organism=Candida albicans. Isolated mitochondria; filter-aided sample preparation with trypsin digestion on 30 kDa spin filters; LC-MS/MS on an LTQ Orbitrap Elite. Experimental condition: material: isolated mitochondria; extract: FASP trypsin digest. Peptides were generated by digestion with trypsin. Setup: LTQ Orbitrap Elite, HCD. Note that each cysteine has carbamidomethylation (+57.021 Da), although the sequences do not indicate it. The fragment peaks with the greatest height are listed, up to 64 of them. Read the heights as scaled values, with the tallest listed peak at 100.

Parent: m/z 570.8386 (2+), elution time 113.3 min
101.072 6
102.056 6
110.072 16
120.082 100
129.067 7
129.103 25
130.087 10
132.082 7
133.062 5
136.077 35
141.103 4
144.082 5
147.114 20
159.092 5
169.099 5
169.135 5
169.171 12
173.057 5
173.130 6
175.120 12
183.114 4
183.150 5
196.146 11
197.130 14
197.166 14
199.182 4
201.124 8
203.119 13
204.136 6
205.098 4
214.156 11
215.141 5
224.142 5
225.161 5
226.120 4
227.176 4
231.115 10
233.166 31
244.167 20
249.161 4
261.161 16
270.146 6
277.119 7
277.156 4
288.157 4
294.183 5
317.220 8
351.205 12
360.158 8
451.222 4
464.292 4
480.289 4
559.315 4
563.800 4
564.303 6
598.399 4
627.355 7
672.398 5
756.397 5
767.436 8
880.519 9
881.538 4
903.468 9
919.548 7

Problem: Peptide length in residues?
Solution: Its length is 10 residues.

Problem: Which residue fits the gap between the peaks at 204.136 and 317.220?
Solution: Difference 113.084, in line with leucine or isoleucine (L/I) (residue mass 113.084).

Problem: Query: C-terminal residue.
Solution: Lysine, written K.

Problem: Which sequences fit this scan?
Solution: IFLSSLYIGK, probability 99%

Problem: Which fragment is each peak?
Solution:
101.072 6 none
102.056 6 none
110.072 16 none
120.082 100 F immonium
129.067 7 none
129.103 25 y1-H2O
130.087 10 y1-NH3
132.082 7 none
133.062 5 none
136.077 35 Y immonium
141.103 4 none
144.082 5 none
147.114 20 y1
159.092 5 none
169.099 5 none
169.135 5 none
169.171 12 none
173.057 5 none
173.130 6 none
175.120 12 none
183.114 4 none
183.150 5 none
196.146 11 none
197.130 14 none
197.166 14 none
199.182 4 none
201.124 8 none
203.119 13 none
204.136 6 y2
205.098 4 none
214.156 11 none
215.141 5 none
224.142 5 none
225.161 5 none
226.120 4 none
227.176 4 none
231.115 10 none
233.166 31 a2
244.167 20 none
249.161 4 none
261.161 16 b2
270.146 6 int(LSS-H2O)
277.119 7 none
277.156 4 none
288.157 4 int(LSS)
294.183 5 none
317.220 8 y3
351.205 12 none
360.158 8 none
451.222 4 int(SSLY)
464.292 4 none
480.289 4 y4
559.315 4 none
563.800 4 none
564.303 6 none
598.399 4 none
627.355 7 none
672.398 5 none
756.397 5 none
767.436 8 y7
880.519 9 y8
881.538 4 none
903.468 9 none
919.548 7 none